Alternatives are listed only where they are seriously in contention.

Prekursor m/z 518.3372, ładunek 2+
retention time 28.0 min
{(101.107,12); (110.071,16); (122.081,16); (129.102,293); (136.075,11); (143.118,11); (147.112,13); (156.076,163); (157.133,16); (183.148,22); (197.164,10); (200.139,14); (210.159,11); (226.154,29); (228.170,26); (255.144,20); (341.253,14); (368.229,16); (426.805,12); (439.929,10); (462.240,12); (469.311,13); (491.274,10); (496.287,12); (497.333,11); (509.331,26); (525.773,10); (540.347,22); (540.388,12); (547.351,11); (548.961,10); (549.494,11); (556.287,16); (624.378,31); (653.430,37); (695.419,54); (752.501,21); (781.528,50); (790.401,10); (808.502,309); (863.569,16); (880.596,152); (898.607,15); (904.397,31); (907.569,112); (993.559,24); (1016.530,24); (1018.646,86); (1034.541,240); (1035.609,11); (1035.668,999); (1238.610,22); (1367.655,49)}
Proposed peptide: KVLAKQLVH, 99%
Elemental formula: C48H86N14O11
Monoisotopic mass: 1034.6600 Da
Explained intensity: 64%
Bonds covered: 8 of 8
Organism: Homo sapiens
Measured neutral mass: 1034.660 Da
Stretches of unproven order: none
Fragment assignments: {"y1": 156.076, "y2": 255.144, "y3": 368.229, "y4": 496.287, "y5": 624.378, "y6": 695.419, "y7": 808.502, "y8": 907.569, "b2": 228.170, "b3": 341.253, "b5": 540.388, "b7": 781.528, "b8": 880.596, "b2-H2O": 210.159, "b8-NH3": 863.569, "a1": 101.107, "precursor-H2O++": 509.331, "precursor": 1035.668, "internal KQLV": 469.311, "Imm-H": 110.071}

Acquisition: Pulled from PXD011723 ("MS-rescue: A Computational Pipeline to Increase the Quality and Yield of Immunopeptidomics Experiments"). Sample organism: Homo sapiens. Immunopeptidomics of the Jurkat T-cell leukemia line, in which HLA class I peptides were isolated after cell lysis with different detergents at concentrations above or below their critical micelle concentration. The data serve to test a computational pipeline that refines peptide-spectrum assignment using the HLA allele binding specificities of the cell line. Digestion protocol: none (no protease). The mass spectrometer was Orbitrap Fusion Lumos.